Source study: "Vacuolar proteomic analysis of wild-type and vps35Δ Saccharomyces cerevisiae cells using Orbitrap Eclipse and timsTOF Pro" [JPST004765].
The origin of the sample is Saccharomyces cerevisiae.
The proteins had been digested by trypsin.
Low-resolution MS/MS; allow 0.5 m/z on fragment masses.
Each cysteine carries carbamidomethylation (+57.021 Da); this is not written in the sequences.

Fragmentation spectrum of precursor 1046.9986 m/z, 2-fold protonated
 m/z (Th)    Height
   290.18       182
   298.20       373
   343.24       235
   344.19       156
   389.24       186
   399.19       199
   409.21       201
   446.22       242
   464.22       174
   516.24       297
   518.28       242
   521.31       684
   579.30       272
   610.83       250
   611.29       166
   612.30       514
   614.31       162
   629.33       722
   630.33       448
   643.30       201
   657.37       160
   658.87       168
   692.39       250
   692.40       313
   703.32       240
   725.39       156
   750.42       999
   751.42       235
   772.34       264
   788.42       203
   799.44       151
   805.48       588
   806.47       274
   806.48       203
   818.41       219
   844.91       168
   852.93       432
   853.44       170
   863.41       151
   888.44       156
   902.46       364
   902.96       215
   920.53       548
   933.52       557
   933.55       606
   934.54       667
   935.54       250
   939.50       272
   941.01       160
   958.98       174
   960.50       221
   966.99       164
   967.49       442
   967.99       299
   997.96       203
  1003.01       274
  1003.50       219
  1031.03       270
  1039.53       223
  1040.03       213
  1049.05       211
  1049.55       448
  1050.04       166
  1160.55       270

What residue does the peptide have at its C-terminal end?
A = alanine.

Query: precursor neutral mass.
2091.983 Da, obtained as 2 × (m/z − 1.00728).

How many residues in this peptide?
Residue count: 18.

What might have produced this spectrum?
- RQYMIIQPEATEDEVEAA | 0.99

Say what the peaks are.
y_3 = 290.18 | y_4 = 389.24 | y_5 = 518.28 | b_4 = 579.30 | b_5 = 692.40 | b_6-NH3 = 788.42 | b_6 = 805.48 | b_6 iso1 = 806.47 | b_14²⁺ = 852.93 | y_8 = 863.41 | b_15²⁺ = 902.46 | b_7 = 933.55 | y_9 = 934.54 | y_9 iso1 = 935.54 | y_11 = 1160.55

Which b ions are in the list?
b4, b5, b6, b7, b14 and b15.

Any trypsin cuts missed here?
After R1; 1 in total.